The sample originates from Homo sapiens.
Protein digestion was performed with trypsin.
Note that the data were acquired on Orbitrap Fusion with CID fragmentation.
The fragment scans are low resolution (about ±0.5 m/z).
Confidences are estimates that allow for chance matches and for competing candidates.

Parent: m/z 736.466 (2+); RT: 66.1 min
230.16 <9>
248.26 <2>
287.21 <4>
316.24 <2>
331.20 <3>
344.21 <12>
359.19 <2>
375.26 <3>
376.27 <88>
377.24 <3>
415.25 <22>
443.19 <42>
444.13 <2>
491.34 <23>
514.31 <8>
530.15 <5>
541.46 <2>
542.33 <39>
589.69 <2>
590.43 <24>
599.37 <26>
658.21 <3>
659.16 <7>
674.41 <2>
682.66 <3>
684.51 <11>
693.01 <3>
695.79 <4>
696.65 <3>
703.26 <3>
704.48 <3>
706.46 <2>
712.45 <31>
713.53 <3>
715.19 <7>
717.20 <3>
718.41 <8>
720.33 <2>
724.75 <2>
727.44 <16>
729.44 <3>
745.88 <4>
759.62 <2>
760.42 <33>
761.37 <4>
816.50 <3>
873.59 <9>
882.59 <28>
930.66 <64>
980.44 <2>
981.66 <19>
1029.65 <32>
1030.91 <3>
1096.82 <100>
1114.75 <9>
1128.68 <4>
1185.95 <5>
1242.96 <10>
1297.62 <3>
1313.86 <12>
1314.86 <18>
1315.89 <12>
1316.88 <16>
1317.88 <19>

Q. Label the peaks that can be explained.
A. 376.27 (y1+ +K(tmt)), 491.34 (y2+ +D), 590.43 (y3+ +V), 760.42 (y4+ +K(ac)), 873.59 (y5+ +I), 930.66 (y6+ +G), 1029.65 (y7+ +V), 1128.68 (y8+ +V), 287.21 (b1+ +(tmt)-G), 344.21 (b2+ +G), 443.19 (b3+ +V), 542.33 (b4+ +V), 599.37 (b5+ +G), 712.45 (b6+ +I), 882.59 (b7+ +K(ac)), 981.66 (b8+ +V), 1096.82 (b9+ +D), 359.19 (y1-NH3+), 316.24 (a2+), 415.25 (a3+), 514.31 (a4+), 684.51 (a6+), 727.44 (precursor-H2O++), 377.24 (y1+ isotope), 444.13 (b3+ isotope), 713.53 (b6+ isotope), 761.37 (y4+ isotope)

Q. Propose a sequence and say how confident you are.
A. (tmt)-GGVVGIK(ac)VDK(tmt)
Reliability: 99%

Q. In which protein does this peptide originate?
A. Fructose-bisphosphate aldolase A (ALDOA, P04075), residues 102 to 111.

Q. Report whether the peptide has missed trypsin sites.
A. Missed sites: 0.

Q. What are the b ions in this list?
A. b1, b2, b3, b4, b5, b6, b7, b8 and b9.

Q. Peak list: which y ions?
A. y1, y2, y3, y4, y5, y6, y7 and y8.